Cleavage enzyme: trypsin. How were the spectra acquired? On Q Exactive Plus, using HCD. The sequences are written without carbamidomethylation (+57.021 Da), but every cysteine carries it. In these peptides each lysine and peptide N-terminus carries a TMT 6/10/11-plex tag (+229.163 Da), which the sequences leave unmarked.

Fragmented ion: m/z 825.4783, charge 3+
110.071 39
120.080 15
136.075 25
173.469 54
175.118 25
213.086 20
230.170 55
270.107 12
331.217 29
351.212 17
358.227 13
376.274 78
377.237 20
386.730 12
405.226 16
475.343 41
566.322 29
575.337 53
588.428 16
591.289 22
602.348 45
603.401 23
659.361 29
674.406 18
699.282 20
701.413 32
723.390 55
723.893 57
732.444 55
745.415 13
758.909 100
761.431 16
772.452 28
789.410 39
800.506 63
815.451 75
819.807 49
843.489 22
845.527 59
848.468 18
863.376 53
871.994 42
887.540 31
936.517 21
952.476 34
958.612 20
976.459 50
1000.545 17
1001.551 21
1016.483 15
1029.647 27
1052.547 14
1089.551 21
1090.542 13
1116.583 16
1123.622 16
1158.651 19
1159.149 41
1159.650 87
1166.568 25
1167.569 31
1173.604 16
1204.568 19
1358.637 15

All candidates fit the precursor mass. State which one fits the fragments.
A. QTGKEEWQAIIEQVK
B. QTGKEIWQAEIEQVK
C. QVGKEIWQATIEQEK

A, peptide QTGKEEWQAIIEQVK. Matches (b and y ions) = 16 for A, 10 for B and 2 for C.

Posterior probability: 0.99
Fragment ions: 758.909 b9²⁺; 376.274 y1; 815.451 b10²⁺; 845.527 y5; 723.893 b8²⁺ iso1; 723.390 b8²⁺; 230.170 cleaved tag; 732.444 y4; 819.807 p-NH3³⁺; 871.994 b11²⁺; 475.343 y2; 566.322 b6²⁺; 659.361 b7²⁺; 1029.647 y7; 603.401 y3; 936.517 b12²⁺; 958.612 y6; 1000.545 b13²⁺; 358.227 b1